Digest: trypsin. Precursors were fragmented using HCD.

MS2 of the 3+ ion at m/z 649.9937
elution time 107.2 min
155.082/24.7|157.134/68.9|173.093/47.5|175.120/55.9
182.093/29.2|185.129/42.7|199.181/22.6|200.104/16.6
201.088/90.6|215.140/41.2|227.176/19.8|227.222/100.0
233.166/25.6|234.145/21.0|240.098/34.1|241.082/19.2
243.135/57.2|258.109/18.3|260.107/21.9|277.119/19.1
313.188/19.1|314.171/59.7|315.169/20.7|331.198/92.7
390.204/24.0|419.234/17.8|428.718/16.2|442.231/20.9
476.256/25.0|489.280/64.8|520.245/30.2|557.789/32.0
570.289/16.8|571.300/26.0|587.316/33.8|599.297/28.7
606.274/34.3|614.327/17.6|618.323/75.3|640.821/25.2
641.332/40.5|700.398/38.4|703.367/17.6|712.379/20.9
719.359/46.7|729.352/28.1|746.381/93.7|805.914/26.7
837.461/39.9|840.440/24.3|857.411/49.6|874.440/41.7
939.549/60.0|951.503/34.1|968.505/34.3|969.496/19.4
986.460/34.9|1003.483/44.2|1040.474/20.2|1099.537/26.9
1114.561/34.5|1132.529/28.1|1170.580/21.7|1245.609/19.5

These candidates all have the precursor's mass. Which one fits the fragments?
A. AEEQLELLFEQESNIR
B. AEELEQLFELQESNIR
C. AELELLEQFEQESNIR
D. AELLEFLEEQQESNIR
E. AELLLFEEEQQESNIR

D; AELLEFLEEQQESNIR.

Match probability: 0.99
What each peak is:
175.120  y1+
489.280  y4+
618.323  y5+
746.381  y6+
874.440  y7+
1003.483  y8+
1132.529  y9+
1245.609  y10+
201.088  b2+
314.171  b3+
703.367  b6+
729.352  y6-NH3+
857.411  y7-NH3+
428.718  y7-H2O++
986.460  y8-NH3+
173.093  a2+
315.169  internal-SNI
390.204  internal-LEF